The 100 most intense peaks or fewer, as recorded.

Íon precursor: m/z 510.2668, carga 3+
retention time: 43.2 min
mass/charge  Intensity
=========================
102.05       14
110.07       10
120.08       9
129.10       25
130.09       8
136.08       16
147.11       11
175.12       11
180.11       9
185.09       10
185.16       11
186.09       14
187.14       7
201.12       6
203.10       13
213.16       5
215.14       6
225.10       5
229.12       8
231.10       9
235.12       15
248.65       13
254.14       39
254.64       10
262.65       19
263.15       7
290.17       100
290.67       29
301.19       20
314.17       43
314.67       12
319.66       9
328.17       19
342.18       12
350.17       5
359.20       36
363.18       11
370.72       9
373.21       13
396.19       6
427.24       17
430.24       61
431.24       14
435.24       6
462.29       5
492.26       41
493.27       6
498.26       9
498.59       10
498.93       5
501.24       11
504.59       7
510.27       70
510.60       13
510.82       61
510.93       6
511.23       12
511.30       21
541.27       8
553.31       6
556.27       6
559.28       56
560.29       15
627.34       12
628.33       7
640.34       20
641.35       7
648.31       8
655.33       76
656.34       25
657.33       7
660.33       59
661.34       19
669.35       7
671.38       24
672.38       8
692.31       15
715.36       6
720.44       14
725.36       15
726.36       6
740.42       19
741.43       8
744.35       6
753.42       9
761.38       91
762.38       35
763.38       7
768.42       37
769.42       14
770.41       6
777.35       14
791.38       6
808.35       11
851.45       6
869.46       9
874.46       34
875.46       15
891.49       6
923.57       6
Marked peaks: 102.05 = imm E, 129.10 = a2, 180.11 = y3(2+), 185.09 = PS internal, 187.14 = IT-CO internal, 203.10 = TT internal, 215.14 = IT internal, 231.10 = TE internal, 254.14 = b5-NH3(2+), 254.64 = b5-NH3(2+)+i, 262.65 = b5(2+), 263.15 = b5(2+)+i, 319.66 = b6-NH3(2+), 328.17 = b6(2+), 342.18 = y3-NH3, 359.20 = y3, 427.24 = b4, 430.24 = y4, 431.24 = y4+i, 435.24 = b8(2+), 504.59 = parent-NH3(3+), 559.28 = y5, 560.29 = y5+i, 627.34 = a6, 655.33 = b6, 656.34 = b6+i, 660.33 = y6, 661.34 = y6+i, 715.36 = y13(2+), 740.42 = a7, 741.43 = a7+i, 744.35 = y7-NH3, 761.38 = y7, 762.38 = y7+i, 763.38 = y7+2i, 768.42 = b7, 769.42 = b7+i, 851.45 = b8-H2O, 869.46 = b8, 874.46 = y8, 875.46 = y8+i
Best candidate: VGRNPMITTEAPSR
Confidence: 0.99
PTMs: none
Elemental formula: C63H109N21O21S
Calculated mass: 1527.7828 Da
Precursor error: -2.7 ppm
Share of listed intensity explained: 51%
Backbone bonds with an ion: 9 of 13
From protein: ATP-dependent zinc metalloprotease FtsH (ftsH, A0A3E4KSY1)
Position in protein: 93-106
Protein's organism: Bacteroides intestinalis
Measured neutral mass: 1527.779 Da
Residues whose order the peaks leave open: G2-N4, P12-R14

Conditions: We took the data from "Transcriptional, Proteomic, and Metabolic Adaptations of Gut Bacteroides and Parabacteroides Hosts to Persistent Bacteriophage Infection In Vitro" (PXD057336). Digested with trypsin. The fragmentation method was HCD, and the measurements were made on Orbitrap Exploris 480.